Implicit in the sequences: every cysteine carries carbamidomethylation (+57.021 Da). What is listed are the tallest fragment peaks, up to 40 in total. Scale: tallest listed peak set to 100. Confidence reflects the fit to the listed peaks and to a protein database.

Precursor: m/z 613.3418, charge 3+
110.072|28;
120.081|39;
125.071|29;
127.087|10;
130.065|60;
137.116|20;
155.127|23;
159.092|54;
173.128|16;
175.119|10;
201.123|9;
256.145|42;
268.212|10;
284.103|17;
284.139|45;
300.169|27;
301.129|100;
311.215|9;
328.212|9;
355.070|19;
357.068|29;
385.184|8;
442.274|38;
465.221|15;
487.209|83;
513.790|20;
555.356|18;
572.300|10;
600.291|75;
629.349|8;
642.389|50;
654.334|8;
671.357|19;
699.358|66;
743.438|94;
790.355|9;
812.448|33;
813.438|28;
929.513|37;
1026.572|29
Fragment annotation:
155.127  y1 +K[+8.0142]
268.212  y2 +L
442.274  y4 +SS
555.356  y5 +I
642.389  y6 +S
743.438  y7 +T
929.513  y8 +W
1026.572  y9 +P
513.790  y9(2+)
301.129  b2 +YH
487.209  b3 +W
600.291  b4 +L
699.358  b5 +V
812.448  b6 +L
137.116  y1-H2O
572.300  a4
173.128  SI-CO internal
201.123  SI internal
256.145  PW-CO internal
284.139  PW internal
300.169  WL internal
385.184  PWT internal
110.072  imm H
159.092  imm W
Assignment: YHWLVLPWTSISSLK[+8.0142] - secure
Molecular formula: C84[13C]6H132N18[15N]2O21
Monoisotopic mass: 1837.0018 Da
Matched intensity: 75%
Backbone bonds with an ion: 12 of 14
Order not shown by the fragments: Y1-H2

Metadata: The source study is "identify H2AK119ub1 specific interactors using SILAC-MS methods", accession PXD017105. The sample comes from Homo sapiens. Recorded for this sample: strain: HEK293T; material: nuclear extract pull-down; extract: mononucleosome pull-down, in-gel digest; bait: H2AK119ub1 mononucleosome and unmodified H2A mononucleosome mixed. Enzymatic digestion was performed using trypsin. MS instrument: Q Exactive | fragmentation: HCD.